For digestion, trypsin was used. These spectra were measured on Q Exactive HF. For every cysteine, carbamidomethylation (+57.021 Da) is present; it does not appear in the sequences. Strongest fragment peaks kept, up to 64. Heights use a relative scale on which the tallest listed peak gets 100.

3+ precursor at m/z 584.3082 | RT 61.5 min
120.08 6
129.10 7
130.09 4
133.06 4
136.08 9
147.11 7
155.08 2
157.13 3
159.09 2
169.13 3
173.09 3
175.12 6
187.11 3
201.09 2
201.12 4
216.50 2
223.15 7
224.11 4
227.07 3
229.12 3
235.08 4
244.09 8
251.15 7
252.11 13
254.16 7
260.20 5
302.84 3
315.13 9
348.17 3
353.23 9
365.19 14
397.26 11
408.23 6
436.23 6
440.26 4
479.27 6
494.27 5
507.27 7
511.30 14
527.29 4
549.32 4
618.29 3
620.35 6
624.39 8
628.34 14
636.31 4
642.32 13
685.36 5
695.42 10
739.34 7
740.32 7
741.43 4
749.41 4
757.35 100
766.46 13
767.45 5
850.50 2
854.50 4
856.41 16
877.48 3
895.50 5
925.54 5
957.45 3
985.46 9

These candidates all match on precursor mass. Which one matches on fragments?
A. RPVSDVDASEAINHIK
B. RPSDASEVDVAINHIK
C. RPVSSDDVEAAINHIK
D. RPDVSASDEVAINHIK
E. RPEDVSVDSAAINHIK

C

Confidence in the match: confident
Fragment assignments: b7 757.35; b8 856.41; int. INH 365.19; y4 511.30; b6 642.32; y7 766.46; int. NH 252.11; y3 397.26; y6 695.42; b3 353.23; b9 985.46; y5 624.39; b7-NH3 740.32; int. HI 251.15; int. HI-CO 223.15; b2 254.16; y1-H2O 129.10; y1 147.11; b7-H2O 739.34; int. AINH 436.23; y4-NH3 494.27; y8 895.50; y2 260.20; b5 527.29; b4 440.26; int. VE-CO 201.12; int. NH-CO 224.11; y1-NH3 130.09; int. VE 229.12; int. EA-CO 173.09; y8-H2O 877.48; int. VS 187.11; int. EA 201.09